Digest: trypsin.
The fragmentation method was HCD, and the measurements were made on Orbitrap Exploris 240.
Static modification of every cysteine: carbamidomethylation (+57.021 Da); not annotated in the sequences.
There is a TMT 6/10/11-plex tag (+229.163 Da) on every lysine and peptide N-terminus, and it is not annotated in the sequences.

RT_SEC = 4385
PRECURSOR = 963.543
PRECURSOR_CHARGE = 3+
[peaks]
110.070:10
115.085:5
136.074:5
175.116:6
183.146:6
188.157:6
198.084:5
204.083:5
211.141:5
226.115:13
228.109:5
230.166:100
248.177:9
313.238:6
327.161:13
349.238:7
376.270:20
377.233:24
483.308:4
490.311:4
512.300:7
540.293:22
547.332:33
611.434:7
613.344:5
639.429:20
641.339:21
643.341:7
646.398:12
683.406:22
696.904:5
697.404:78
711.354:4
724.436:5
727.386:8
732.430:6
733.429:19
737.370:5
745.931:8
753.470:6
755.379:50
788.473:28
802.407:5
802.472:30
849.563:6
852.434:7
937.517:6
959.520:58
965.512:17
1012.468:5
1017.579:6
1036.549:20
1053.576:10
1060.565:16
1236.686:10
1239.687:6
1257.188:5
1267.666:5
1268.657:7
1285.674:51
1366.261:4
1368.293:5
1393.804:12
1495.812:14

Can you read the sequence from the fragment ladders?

The precursor at m/z 963.543, charge 3+, has a neutral mass of 2887.607 Da.

The y ions, taken from the C-terminus, build up from water plus a proton (19.018):
y1 376.270: +357.252 = K(+229.16)
y2 490.311: +114.041 = N
y3 547.332: +57.021 = G
y4 646.398: +99.066 = V
y5 733.429: +87.031 = S
y7 959.520: +226.091 = a gap that could be E + P
y8 1060.565: +101.045 = T
y10 1285.674: +225.109 = a gap that could be P + Q
y12 1495.812: +210.138 = a gap that could be L/I + P
Last y ion to whole peptide (MH+): 1392.80 = residues not identified by this step

In the b series, reading runs from the N-terminus and begins at a proton (1.007):
b1 377.233: +376.226 = F with the terminal +229.16
b2 540.293: +163.060 = Y
b3 641.339: +101.046 = T
b4 755.379: +114.040 = N
b5 852.434: +97.055 = P
b6 965.512: +113.078 = L/I
b7 1036.549: +71.037 = A
b8 1393.804: +357.255 = K(+229.16)

So far the sequence reads FYTNPLAK[210.138 Da][225.109 Da]T[226.091 Da]SVGNK, with masses in place of the unread parts. I and L are not distinguished.

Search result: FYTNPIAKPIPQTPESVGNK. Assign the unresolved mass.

210.138 = PI (calculated 210.137)
225.109 = PQ (calculated 225.111)
226.091 = PE (calculated 226.095)
Peptide mass: 2887.642 Da (calculated).

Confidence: confident
Identified fragments:
136.07 Y immonium
183.15 PI-28 internal
211.14 PI internal
226.12 PQ internal
230.17 whole tag
327.16 PQT internal
349.24 a1
376.27 y1
377.23 b1
490.31 y2
512.30 a2
540.29 b2
547.33 y3
613.34 a3
639.43 PIAK internal
641.34 b3
643.34 y10(2+)
646.40 y4
697.40 b8(2+)
727.39 a4
733.43 y5
737.37 b4-18
745.93 b9(2+)
755.38 b4
802.47 b10(2+)
849.56 PIAKPI internal
852.43 b5
937.52 a6
959.52 y7
965.51 b6
1036.55 b7
1060.57 y8
1267.67 y10-18
1268.66 y10-17
1285.67 y10
1393.80 b8
1495.81 y12